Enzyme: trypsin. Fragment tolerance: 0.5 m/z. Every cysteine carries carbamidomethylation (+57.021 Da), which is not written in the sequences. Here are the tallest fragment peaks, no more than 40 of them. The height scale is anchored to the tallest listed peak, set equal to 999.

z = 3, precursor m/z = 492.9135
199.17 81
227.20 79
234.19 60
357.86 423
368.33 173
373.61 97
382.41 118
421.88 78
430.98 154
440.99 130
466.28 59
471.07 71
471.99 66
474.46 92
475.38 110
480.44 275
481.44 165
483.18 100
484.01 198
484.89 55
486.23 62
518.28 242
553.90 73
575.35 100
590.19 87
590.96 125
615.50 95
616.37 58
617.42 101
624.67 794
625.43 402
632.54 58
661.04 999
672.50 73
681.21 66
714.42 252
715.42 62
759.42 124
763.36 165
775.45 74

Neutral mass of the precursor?
Neutral mass = 3 × (m/z − 1.00728) = 1475.719 Da.

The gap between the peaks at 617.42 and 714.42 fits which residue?
The spacing comes out at 97.00. That corresponds to proline (P), residue mass 97.05.

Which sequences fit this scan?
  GVGNCKFPVGDAQK (99%)

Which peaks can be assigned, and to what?
661.04 is y12(2+), 357.86 is y7(2+), 480.44 is b9(2+), 714.42 is y7, 518.28 is y5, 763.36 is b7, 430.98 is b8(2+), 440.99 is y12(3+), 382.41 is b7(2+), 617.42 is y6, 575.35 is y10(2+), 715.42 is y7 isotope, 632.54 is y11(2+)

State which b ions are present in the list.
b7, b8 and b9.